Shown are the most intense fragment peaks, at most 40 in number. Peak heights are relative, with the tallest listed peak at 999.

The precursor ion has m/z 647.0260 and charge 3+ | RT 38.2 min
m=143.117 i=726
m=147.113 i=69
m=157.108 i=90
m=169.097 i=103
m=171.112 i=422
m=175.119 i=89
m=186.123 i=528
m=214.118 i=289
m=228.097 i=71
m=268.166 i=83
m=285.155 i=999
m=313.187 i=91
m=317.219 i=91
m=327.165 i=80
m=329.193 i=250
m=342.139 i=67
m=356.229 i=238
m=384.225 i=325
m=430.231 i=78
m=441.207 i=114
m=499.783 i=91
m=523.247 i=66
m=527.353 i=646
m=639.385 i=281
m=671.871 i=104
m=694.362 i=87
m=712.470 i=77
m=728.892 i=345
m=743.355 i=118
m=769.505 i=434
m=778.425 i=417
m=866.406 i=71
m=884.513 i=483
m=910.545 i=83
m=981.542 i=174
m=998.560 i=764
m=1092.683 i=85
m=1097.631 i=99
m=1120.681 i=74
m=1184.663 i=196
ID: GINVVNGTSVNN(deam)GGKPLGIK
Confidence: 98%
PTMs: deamidation on N12
Elemental formula: C83H143N25O28
Error: +1.4 ppm
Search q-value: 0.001
Observed mass: 1938.056 Da
Residues whose order the peaks leave open: G1-I2, G7-T8, N12-G13, G14-K15, P16-L17, G18-I19
Explained peaks:
m=143.117 i=726 a2
m=147.113 i=69 y1
m=157.108 i=90 ?
m=169.097 i=103 ?
m=171.112 i=422 b2
m=175.119 i=89 ?
m=186.123 i=528 internal GK
m=214.118 i=289 internal NV
m=228.097 i=71 ?
m=268.166 i=83 internal PLG
m=285.155 i=999 b3
m=313.187 i=91 internal NVV
m=317.219 i=91 y3
m=327.165 i=80 ?
m=329.193 i=250 ?
m=342.139 i=67 ?
m=356.229 i=238 a4
m=384.225 i=325 b4
m=430.231 i=78 ?
m=441.207 i=114 ?
m=499.783 i=91 y10^2+
m=523.247 i=66 ?
m=527.353 i=646 y5
m=639.385 i=281 ?
m=671.871 i=104 y14^2+
m=694.362 i=87 ?
m=712.470 i=77 y7
m=728.892 i=345 y15^2+
m=743.355 i=118 ?
m=769.505 i=434 ?
m=778.425 i=417 y16^2+
m=866.406 i=71 ?
m=884.513 i=483 y9
m=910.545 i=83 ?
m=981.542 i=174 y10-17
m=998.560 i=764 y10
m=1092.683 i=85 ?
m=1097.631 i=99 y11
m=1120.681 i=74 ?
m=1184.663 i=196 y12

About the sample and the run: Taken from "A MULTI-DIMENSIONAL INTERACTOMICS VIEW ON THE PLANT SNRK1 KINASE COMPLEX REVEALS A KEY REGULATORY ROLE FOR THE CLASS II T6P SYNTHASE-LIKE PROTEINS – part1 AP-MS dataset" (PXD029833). Sample species: Arabidopsis thaliana. The proteins underwent trypsin digestion.